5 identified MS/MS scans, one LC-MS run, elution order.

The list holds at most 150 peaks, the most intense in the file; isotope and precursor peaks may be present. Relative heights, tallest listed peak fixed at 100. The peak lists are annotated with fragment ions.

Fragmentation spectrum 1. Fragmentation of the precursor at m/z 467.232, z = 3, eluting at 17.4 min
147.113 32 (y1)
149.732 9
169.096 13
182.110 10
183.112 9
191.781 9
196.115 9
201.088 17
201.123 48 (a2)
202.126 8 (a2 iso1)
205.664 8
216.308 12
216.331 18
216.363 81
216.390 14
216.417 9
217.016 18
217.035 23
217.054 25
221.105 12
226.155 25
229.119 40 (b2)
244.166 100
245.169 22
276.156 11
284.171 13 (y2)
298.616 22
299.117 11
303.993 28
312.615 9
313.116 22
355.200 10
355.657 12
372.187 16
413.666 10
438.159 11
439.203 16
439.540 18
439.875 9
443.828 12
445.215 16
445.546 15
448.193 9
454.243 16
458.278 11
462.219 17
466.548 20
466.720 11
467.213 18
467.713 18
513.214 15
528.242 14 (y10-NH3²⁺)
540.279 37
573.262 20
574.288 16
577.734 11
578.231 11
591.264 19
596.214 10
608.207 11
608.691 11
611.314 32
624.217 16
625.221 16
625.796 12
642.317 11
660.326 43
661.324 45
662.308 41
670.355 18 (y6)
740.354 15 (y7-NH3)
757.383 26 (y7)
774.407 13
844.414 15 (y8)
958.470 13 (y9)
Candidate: VEVNNSSGEVTHK, high, 99%

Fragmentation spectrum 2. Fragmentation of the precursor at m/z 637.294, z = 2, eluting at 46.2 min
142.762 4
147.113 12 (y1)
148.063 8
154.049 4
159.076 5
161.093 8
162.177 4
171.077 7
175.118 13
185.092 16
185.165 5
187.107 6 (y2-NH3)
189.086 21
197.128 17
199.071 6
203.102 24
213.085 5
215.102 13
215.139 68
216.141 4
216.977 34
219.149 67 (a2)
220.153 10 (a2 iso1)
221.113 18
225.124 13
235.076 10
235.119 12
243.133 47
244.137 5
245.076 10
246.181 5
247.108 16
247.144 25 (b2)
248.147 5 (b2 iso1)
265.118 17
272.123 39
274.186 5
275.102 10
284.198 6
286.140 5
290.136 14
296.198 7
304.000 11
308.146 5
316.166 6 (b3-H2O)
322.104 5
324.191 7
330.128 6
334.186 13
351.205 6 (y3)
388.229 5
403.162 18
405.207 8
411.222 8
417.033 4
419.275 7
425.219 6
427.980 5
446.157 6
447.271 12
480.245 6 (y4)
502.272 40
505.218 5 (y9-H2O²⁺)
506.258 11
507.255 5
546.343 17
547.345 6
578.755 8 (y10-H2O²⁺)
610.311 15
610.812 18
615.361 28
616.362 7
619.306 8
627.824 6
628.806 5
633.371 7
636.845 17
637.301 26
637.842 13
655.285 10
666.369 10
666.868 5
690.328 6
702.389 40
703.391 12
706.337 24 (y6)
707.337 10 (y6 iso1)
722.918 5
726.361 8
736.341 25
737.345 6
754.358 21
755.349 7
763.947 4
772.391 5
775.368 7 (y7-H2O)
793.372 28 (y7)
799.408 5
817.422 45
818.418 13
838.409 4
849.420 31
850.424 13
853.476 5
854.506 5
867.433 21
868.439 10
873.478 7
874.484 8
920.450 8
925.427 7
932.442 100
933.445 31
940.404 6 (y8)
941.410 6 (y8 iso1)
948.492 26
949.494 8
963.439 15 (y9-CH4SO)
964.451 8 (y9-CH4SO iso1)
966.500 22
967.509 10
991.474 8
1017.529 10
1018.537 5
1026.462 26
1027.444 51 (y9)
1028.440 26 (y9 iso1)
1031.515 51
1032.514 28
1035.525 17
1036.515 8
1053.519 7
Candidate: VFSM(+15.99)SPEEFGK, high, 99%
Likely interfering peptide: ELVDDSINNVR, charge 2, m/z 637.32; its peaks: y1 175.118, b2 243.133, y2 274.186, y3 388.229, y4 502.272, y5 615.361, y6 702.389, y8 932.442, y9 1031.515

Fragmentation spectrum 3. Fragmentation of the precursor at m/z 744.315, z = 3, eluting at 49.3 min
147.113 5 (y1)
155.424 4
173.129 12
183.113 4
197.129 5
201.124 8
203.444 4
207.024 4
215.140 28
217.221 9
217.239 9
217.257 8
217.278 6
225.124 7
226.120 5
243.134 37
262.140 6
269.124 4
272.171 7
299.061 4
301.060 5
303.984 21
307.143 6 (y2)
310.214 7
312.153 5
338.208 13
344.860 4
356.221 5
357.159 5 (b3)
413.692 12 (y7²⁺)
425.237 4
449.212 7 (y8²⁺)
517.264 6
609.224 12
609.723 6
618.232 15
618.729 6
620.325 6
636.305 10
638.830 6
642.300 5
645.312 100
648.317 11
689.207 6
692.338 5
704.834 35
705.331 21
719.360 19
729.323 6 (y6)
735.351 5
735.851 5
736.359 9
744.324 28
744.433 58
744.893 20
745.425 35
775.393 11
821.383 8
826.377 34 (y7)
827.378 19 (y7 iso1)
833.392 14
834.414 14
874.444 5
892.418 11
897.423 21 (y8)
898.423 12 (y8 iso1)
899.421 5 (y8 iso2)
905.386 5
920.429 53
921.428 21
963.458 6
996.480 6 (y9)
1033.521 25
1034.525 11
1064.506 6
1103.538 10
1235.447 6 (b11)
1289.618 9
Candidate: C(+57.02)PVAM(+15.99)EEADDTVAPSSTFC(+57.02)K, fairly high, 90%

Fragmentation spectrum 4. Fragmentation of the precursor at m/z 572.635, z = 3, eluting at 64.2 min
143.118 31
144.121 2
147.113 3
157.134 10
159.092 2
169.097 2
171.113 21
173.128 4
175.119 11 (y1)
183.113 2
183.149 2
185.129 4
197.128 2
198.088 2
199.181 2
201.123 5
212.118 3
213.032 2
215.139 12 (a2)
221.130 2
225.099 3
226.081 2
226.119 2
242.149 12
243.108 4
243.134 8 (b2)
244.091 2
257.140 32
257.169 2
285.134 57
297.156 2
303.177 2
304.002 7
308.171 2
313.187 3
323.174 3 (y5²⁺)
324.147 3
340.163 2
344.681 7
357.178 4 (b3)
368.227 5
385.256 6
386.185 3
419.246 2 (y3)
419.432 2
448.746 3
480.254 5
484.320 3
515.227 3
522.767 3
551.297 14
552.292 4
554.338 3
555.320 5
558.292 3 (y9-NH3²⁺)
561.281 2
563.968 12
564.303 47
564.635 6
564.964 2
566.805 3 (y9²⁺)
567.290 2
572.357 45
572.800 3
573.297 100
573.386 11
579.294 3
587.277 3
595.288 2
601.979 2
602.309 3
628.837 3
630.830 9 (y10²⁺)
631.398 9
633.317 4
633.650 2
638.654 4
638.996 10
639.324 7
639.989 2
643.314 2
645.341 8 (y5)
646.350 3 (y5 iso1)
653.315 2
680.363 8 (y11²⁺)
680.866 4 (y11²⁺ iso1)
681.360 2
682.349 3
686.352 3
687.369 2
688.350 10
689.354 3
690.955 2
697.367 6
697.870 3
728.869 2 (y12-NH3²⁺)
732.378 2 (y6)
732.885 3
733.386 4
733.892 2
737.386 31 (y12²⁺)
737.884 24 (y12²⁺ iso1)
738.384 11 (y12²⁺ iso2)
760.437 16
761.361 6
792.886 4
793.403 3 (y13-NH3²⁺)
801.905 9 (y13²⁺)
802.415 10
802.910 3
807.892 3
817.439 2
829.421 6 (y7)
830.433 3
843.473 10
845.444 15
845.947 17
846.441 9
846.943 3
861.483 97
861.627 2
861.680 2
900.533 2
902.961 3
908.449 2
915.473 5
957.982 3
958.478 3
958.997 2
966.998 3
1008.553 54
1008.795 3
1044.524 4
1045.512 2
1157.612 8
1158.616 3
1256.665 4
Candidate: LENVQRFPSPEMIR, high, 99%
Likely interfering peptide: HFTEFVPLR, charge 2, m/z 573.31; its peaks: b2 285.134, y3 385.256, b3 386.185, b4 515.227, y5 631.398, y6 760.437, b6 761.361, y7 861.483, y8 1008.553

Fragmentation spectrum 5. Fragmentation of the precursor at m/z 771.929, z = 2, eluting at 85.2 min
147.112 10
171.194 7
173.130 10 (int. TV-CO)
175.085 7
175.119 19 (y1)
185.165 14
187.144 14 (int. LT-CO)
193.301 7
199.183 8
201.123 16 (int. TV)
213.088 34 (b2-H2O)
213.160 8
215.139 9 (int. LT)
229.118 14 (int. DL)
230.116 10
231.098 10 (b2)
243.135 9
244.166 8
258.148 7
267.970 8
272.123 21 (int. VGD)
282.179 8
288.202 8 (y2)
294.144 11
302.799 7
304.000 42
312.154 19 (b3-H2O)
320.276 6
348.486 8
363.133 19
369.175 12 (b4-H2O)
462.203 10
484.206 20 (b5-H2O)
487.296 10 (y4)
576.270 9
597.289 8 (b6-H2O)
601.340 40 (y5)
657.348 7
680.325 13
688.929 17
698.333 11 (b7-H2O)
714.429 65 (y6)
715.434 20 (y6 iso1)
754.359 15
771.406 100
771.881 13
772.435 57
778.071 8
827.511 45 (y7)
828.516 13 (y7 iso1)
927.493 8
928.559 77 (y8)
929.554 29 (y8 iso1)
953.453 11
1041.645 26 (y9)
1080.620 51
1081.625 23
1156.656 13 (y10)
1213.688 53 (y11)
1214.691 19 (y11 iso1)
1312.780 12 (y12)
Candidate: ETVGDLTILNAQLR, high, 99%

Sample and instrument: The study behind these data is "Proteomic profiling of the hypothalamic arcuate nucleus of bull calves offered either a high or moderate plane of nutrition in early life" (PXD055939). The specimen is from Bos taurus. The sample: material: hypothalamic arcuate nucleus. Proteins were digested with trypsin. Measured on Q Exactive HF (HCD).